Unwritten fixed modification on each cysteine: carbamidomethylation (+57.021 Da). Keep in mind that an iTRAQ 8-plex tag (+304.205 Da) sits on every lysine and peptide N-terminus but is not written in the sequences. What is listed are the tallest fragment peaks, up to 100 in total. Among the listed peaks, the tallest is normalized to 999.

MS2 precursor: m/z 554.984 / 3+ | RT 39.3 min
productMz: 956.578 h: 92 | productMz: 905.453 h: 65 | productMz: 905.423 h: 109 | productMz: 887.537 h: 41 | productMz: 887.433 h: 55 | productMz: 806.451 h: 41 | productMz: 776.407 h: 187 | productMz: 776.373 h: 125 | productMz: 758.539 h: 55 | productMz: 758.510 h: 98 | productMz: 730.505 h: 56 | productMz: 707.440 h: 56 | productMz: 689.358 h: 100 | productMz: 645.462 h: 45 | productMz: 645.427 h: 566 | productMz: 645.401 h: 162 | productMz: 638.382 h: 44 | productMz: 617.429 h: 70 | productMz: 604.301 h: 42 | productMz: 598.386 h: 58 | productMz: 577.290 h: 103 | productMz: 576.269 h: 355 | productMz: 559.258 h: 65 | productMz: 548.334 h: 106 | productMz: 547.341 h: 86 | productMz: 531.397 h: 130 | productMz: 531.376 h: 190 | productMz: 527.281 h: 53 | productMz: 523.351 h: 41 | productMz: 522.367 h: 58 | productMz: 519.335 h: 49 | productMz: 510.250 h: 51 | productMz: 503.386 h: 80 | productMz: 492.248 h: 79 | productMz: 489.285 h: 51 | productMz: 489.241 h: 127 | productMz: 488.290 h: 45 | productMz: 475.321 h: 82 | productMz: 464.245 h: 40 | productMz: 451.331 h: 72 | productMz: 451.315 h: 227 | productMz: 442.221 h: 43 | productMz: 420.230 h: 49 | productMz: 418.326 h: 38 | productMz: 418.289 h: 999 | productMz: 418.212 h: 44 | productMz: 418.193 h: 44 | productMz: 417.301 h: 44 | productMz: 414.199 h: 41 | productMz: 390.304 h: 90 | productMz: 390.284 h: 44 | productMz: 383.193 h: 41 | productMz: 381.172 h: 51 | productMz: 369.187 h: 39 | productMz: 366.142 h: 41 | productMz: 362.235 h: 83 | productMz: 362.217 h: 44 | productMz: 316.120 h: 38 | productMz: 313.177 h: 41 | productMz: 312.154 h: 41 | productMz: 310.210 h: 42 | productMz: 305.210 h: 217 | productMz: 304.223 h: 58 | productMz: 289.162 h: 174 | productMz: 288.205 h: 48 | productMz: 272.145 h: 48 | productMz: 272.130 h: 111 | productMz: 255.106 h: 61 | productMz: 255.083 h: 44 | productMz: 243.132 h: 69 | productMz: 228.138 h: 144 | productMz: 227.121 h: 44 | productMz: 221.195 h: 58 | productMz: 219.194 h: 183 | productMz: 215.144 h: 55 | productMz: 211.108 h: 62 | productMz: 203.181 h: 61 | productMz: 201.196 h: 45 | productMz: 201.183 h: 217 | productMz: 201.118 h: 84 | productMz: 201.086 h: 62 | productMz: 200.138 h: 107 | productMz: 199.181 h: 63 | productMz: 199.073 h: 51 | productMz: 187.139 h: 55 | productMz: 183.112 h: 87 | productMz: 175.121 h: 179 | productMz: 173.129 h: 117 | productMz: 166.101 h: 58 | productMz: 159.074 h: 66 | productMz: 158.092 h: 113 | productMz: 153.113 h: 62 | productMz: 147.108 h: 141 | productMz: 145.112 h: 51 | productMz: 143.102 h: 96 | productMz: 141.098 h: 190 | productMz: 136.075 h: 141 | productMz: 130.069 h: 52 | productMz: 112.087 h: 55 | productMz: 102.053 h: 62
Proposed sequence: LLNLESLSAENR
Assignment confidence: 0.99
Modifications: only the fixed ones
Molecular formula: C64[13C]7H123N20[15N]O24
Intensity explained: 41%
Bond coverage: 11 of 11
Protein match: ATP-dependent RNA helicase SUPV3L1, mitochondrial (SUPV3L1, A0ABI7Y7G0)
Location: 688-699
Residues the ladder does not order: none
Labelled peaks:
112.087 immonium R-NH3
158.092 y1-NH3
175.121 y1
272.130 y2-NH3
289.162 y2
305.210 intact tag
390.304 a1
418.212 y3
418.289 b1
489.241 y4
503.386 a2
531.376 b2
559.258 y5-NH3
576.269 y5
617.429 a3
645.427 b3
689.358 y6
758.510 b4
887.433 y8-H2O
887.537 b5
905.423 y8
956.578 b6-H2O

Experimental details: The biological source of the sample is Felis catus. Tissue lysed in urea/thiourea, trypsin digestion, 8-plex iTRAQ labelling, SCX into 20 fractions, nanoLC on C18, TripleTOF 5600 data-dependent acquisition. Sample conditions: time: 7 days post-infection. Protease for the digest: trypsin. Note that the instrument was TripleTOF 5600.